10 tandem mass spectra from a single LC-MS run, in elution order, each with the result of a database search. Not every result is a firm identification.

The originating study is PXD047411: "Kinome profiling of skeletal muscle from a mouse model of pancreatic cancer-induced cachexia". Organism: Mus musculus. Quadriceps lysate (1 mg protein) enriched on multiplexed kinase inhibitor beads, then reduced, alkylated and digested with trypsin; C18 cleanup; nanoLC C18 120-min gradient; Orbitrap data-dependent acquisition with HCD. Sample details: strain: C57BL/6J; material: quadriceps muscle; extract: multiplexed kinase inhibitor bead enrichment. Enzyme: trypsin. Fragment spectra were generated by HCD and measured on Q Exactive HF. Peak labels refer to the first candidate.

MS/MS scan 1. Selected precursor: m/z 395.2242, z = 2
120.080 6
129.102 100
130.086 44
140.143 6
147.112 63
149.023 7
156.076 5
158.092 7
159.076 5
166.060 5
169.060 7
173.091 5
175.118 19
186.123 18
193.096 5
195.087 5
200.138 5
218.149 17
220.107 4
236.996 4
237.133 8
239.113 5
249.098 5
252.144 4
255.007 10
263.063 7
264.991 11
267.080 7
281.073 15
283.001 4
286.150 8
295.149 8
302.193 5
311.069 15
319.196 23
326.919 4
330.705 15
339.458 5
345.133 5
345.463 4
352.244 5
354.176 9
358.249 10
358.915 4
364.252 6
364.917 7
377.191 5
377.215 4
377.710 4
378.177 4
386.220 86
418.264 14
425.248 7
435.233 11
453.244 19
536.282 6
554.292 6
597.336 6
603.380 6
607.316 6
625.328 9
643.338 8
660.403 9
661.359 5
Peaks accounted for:
m/z 129.10: y_1-H2O
m/z 130.09: y_1-NH3
m/z 147.11: y_1
m/z 159.08: a_2
m/z 169.06: b_2-H2O
m/z 173.09: TA internal
m/z 186.12: GK internal
m/z 200.14: y_2-H2O
m/z 218.15: y_2
m/z 302.19: y_6++
m/z 319.20: y_3
m/z 330.71: y_7++
m/z 354.18: b_4-H2O
m/z 386.22: precursor-H2O++
m/z 418.26: y_4
m/z 453.24: b_5-H2O
m/z 554.29: b_6-H2O
m/z 603.38: y_6
m/z 625.33: b_7-H2O
m/z 643.34: b_7
m/z 660.40: y_7
Putative peptide: EGGKVTAK
Estimated confidence: fairly confident, 95%

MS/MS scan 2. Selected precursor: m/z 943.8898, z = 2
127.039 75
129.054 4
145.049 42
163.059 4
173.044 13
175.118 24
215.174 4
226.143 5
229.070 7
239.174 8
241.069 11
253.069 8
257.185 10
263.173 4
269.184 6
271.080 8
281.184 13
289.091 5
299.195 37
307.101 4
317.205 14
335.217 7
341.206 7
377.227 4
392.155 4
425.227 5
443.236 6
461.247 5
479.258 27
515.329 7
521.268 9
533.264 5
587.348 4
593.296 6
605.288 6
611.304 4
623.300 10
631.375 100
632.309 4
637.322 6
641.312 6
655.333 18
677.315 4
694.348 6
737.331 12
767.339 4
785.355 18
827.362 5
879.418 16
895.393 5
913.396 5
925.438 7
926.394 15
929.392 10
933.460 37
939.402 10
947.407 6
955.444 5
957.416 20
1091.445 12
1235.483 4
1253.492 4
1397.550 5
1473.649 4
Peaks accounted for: none made
Putative peptide: not identified

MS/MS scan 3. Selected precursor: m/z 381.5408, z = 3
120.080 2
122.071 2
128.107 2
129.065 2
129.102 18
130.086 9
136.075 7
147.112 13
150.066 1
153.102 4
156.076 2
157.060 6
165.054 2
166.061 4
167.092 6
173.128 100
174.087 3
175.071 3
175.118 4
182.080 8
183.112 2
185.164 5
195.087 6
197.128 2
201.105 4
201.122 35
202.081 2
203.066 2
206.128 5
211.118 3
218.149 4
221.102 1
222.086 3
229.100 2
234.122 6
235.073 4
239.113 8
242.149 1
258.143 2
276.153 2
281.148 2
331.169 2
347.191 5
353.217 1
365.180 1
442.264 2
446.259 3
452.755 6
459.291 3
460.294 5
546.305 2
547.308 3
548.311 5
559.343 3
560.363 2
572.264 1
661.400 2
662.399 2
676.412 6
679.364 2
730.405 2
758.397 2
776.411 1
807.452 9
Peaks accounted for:
m/z 129.10: y_1-H2O
m/z 130.09: y_1-NH3
m/z 136.08: immonium Y
m/z 147.11: y_1
m/z 211.12: a_2
m/z 221.10: b_2-H2O
m/z 239.11: b_2
m/z 452.76: y_7++
m/z 546.31: y_4-NH3
m/z 676.41: y_5
m/z 807.45: y_6
Putative peptide: THPMLRPYK
Estimated confidence: leaning, 80%

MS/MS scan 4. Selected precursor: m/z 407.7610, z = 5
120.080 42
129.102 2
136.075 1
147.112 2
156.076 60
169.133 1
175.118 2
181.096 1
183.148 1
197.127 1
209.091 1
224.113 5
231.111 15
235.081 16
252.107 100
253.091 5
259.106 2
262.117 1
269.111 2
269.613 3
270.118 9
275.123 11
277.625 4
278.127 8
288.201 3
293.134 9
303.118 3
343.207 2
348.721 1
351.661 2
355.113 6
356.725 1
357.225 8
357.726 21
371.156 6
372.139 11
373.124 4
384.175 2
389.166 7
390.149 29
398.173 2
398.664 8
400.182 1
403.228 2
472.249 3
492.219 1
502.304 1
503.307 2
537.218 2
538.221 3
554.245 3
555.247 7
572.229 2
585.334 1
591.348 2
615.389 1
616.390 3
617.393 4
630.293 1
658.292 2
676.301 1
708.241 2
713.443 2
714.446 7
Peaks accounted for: none made
Putative peptide: unidentified

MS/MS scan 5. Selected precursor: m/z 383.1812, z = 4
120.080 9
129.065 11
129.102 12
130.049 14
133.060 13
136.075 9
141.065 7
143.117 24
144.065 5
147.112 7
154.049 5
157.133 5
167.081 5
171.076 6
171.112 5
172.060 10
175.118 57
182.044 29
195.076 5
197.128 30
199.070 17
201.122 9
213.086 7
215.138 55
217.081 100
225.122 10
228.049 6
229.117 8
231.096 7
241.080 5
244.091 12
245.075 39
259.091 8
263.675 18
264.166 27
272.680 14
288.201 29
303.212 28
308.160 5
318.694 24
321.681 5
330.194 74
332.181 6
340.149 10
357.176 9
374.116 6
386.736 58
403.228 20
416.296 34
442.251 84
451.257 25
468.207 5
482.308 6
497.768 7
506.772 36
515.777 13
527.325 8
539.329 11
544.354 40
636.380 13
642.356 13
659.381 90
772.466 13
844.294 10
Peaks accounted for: none made
Putative peptide: no confident match
Part of the spectrum fits: DEEIDQLKR [z=3] - y_1 175.12, b_2 245.08, y_2 303.21, b_3 374.12, y_3 416.30, y_4 544.35, y_5 659.38, y_6 772.47

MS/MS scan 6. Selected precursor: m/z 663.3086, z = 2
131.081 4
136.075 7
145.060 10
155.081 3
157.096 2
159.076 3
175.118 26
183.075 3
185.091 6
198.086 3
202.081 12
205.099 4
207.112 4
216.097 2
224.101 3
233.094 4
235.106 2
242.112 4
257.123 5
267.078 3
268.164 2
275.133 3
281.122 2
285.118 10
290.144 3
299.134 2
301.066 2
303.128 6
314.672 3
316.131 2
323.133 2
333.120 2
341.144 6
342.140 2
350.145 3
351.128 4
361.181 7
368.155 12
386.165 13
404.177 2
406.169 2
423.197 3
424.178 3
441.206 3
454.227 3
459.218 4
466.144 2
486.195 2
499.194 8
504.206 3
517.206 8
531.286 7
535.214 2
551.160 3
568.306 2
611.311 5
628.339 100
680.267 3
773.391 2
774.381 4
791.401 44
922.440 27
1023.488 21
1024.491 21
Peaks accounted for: none made
Putative peptide: unknown

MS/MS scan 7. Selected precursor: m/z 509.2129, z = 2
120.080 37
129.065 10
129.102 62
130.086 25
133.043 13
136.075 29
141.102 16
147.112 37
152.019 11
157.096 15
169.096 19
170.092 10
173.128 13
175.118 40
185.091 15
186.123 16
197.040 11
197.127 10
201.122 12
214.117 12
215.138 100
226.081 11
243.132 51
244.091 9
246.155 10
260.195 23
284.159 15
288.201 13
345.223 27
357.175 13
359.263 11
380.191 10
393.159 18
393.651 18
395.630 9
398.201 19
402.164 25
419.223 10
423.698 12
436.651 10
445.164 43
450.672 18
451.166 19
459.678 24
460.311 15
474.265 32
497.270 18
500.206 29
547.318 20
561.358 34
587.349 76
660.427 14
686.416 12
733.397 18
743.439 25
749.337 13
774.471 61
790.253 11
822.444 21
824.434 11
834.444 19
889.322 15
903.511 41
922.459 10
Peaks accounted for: none made
Putative peptide: unidentified
Part of the spectrum fits: IENVTTVLK [z=2] - y_1 147.11, b_2 243.13, y_2 260.20, b_3 357.18, y_3 359.26, y_4 460.31, y_5 561.36, y_6 660.43, y_7 774.47, y_8 903.51

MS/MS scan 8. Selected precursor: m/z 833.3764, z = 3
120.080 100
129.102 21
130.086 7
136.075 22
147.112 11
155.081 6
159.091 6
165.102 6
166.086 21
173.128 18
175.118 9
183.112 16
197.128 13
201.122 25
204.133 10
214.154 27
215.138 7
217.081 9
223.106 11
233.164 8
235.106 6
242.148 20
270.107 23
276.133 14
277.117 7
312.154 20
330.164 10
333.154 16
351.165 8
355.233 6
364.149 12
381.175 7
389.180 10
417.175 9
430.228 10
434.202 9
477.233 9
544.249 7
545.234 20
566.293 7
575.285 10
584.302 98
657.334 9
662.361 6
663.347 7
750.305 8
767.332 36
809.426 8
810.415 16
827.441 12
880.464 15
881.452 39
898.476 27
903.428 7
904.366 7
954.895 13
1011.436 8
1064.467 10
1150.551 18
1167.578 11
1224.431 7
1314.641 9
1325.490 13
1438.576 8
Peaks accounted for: none made
Putative peptide: no peptide assigned

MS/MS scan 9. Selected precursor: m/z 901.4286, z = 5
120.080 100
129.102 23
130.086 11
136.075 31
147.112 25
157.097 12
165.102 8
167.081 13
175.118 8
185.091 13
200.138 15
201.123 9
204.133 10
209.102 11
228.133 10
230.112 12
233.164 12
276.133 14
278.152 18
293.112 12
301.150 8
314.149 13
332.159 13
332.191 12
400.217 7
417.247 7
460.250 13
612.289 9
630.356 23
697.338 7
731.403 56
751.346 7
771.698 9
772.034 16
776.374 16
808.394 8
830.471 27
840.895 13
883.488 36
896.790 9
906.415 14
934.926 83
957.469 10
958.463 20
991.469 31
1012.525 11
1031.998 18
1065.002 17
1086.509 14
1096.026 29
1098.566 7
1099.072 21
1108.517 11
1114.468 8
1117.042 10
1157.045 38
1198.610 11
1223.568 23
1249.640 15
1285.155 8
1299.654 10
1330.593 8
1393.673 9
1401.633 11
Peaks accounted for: none made
Putative peptide: no confident match

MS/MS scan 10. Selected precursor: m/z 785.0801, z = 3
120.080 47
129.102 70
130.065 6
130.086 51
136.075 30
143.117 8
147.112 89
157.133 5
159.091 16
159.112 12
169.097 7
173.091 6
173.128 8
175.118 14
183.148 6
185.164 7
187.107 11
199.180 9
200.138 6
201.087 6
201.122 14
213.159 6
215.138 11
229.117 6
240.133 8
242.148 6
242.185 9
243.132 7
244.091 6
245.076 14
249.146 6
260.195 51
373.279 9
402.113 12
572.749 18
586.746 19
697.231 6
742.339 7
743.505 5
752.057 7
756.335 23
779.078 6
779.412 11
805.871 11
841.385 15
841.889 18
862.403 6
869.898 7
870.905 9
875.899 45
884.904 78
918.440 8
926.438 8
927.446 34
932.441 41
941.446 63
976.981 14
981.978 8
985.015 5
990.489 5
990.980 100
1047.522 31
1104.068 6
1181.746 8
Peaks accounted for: none made
Putative peptide: unknown